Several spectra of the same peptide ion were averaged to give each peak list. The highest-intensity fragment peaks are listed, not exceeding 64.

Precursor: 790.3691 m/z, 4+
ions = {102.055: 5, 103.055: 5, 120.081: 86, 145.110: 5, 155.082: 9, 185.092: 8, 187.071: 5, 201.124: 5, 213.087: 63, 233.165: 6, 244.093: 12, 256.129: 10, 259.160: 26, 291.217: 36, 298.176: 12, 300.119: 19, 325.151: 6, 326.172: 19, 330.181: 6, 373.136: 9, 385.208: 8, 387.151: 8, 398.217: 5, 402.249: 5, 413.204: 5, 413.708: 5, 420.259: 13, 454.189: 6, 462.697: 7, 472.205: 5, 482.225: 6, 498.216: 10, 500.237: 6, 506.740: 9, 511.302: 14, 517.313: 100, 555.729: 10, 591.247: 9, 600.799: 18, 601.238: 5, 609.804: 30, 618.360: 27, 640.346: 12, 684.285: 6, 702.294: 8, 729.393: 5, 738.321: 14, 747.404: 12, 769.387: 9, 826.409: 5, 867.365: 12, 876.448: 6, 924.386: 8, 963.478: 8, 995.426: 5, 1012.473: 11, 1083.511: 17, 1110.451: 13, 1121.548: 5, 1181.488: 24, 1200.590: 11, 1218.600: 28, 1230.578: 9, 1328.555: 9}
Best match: (+144.10)-SPS(+79.97)LEEGADAFISSPDIPGTSEETPEK(+144.10)
Est. probability: 70%
Competing matches: (+144.10)-S(+79.97)PSLEEGADAFISSPDIPGTSEETPEK(+144.10), 25%
These differ only in where the modification sits.
From protein: Large neutral amino acids transporter small subunit 3 (Slc43a1, Q8BSM7)
Fragment matches under the best match: 517.313 = y3, 120.081 = Imm-F, 213.087 = internal PD, 291.217 = y1, 609.804 = y10(2+), 1218.600 = y10, 618.360 = y4, 259.160 = y3(2+), 1181.488 = b10, 326.172 = internal PDI, 300.119 = internal SPD, 600.799 = y10-H2O(2+), 1083.511 = b10-H3PO4, 738.321 = b5, 511.302 = b4-H3PO4, 1110.451 = b9, 420.259 = y2, 867.365 = b6, 747.404 = y5, 244.093 = internal GAD, 640.346 = b5-H3PO4, 1012.473 = b9-H3PO4, 1200.590 = y10-H2O, 256.129 = internal PGT, 1328.555 = b11, 373.136 = internal EGAD, 769.387 = b6-H3PO4, 155.082 = internal PG, 1230.578 = b11-H3PO4, 385.208 = internal ISSP, 924.386 = b7, 185.092 = internal SP, 963.478 = y7, 387.151 = internal EEGA, 876.448 = y6, 102.055 = Imm-E, 402.249 = y2-H2O, 472.205 = internal PGTSE, 201.124 = internal IS, 187.071 = internal EG, 145.110 = whole tag, 729.393 = y5-H2O, 413.204 = internal SPDI, 826.409 = b7-H3PO4, 995.426 = b8, 1121.548 = y9, 398.217 = b3-H3PO4

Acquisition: Species of origin: Mus musculus. Ions fragmented via HCD.